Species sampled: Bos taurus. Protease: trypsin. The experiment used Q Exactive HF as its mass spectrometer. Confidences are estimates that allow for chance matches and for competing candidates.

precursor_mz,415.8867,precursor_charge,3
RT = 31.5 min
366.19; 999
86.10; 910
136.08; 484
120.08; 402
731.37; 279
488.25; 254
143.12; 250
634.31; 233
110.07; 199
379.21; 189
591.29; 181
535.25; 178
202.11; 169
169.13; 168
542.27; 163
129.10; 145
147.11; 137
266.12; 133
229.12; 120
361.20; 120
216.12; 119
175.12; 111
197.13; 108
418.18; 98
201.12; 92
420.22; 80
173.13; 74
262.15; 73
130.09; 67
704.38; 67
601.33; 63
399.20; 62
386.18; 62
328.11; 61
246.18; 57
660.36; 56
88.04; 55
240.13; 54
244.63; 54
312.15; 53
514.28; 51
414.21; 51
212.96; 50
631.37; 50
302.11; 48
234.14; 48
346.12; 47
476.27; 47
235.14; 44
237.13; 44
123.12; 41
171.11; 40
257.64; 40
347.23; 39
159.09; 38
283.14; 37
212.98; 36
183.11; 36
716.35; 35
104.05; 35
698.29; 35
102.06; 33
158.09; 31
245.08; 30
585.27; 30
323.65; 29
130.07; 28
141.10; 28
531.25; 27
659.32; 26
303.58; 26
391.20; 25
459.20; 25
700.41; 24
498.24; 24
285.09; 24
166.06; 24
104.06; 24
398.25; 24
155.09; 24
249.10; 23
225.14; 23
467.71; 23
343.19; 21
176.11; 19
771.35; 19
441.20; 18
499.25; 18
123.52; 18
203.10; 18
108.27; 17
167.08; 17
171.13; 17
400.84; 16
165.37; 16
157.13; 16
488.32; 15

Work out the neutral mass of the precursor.
1244.638 Da, which is the difference m/z − 1.00728 multiplied by 3.

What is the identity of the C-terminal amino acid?
Lysine [K].

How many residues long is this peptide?
Length: 10 residues.

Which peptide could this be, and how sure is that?
HQLYIDETVK
Match probability: 99%

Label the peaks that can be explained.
[(147.11, "y1+"), (246.18, "y2+"), (347.23, "y3+"), (476.27, "y4+"), (591.29, "y5+"), (704.38, "y6+"), (266.12, "b2+"), (379.21, "b3+"), (542.27, "b4+"), (129.10, "y1-H2O+"), (130.09, "y1-NH3+"), (249.10, "b2-NH3+"), (361.20, "b3-H2O+"), (514.28, "a4+"), (328.11, "int. DET-H2O"), (346.12, "int. DET"), (86.10, "imm. L/I"), (88.04, "imm. D"), (102.06, "imm. E"), (110.07, "imm. H"), (136.08, "imm. Y")]

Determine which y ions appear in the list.
y1, y2, y3, y4, y5 and y6.

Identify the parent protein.
Fibrinogen beta chain (FGB, P02676), residues 156 to 165.

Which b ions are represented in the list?
b2, b3 and b4.

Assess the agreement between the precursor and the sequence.
m/z (calc) = 415.8873; error = -1.5 ppm.